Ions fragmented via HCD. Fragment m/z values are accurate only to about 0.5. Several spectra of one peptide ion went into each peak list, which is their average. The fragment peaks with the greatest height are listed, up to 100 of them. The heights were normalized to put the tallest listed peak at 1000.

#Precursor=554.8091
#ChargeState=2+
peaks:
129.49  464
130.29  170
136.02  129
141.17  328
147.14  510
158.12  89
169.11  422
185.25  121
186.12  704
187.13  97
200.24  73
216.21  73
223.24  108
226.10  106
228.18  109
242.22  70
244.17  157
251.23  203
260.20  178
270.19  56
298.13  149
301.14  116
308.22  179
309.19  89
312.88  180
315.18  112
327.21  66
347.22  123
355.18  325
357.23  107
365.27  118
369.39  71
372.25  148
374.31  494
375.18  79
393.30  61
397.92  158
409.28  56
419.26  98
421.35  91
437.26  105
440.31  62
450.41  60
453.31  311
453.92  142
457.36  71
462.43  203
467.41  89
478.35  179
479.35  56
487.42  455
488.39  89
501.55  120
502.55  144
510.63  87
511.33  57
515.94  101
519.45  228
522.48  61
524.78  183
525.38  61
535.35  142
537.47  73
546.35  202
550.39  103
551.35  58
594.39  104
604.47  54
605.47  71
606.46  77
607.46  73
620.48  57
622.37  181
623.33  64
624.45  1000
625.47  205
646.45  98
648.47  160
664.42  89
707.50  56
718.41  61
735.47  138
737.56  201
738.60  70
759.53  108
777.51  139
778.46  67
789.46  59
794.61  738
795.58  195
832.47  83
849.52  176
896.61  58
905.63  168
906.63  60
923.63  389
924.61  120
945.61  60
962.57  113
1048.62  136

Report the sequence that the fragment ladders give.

With m/z 554.8091 and charge 2+, the precursor has a neutral mass of 1107.604 Da.

From a start of water plus a proton (19.018), the y ions read from the C-terminal end:
y1 147.14: +128.12 = K/Q
y2 260.20: +113.06 = L/I
y3 374.31: +114.11 = N
y4 487.42: +113.11 = L/I
y5 624.45: +137.03 = H
y6 737.56: +113.11 = L/I
y7 794.61: +57.05 = G
y8 923.63: +129.02 = E
MH+ exceeds the last y ion by 184.98, corresponding to possibly A + N, or G + K/Q (order not shown)

The b ladder begins at 1.007 (a proton) and is read from the N-terminus:
b2 186.12: +185.11 = possibly A + N, or G + K/Q (order not shown)
b3 315.18: +129.06 = E
b4 372.25: +57.07 = G
b6 622.37: +250.12 = possibly C + F, or C + M(+15.99), or H + L/I, or S + Y (order not shown)
b7 735.47: +113.10 = L/I
b8 849.52: +114.05 = N
b9 962.57: +113.05 = L/I
Spacing between the final b ion and MH+ minus water: 128.03 = K/Q

The steps fix [gap 185.11]EGLHLNL(K/Q), where a mass stands for residues that they leave open. I and L are not distinguished.

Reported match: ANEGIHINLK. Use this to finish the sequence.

Gap 185.11 -> AN (185.080)
The peptide's calculated mass is 1107.604 Da.

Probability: 99%
Fragment ions:
147.14 → y1
158.12 → a2
169.11 → b2-NH3
186.12 → b2
242.22 → y2-H2O
260.20 → y2
298.13 → b3-NH3
312.88 → y5++
315.18 → b3
355.18 → b4-NH3
369.39 → y6++
372.25 → b4
374.31 → y3
375.18 → y3 isotope
397.92 → y7++
457.36 → a5
462.43 → y8++
487.42 → y4
488.39 → y4 isotope
519.45 → y9++
594.39 → a6
604.47 → b6-H2O
605.47 → b6-NH3
606.46 → y5-H2O
622.37 → b6
623.33 → b6 isotope
624.45 → y5
625.47 → y5 isotope
707.50 → a7
718.41 → b7-NH3
735.47 → b7
737.56 → y6
738.60 → y6 isotope
777.51 → y7-NH3
778.46 → y7-NH3 isotope
794.61 → y7
795.58 → y7 isotope
832.47 → b8-NH3
849.52 → b8
905.63 → y8-H2O
923.63 → y8
924.61 → y8 isotope
945.61 → b9-NH3
962.57 → b9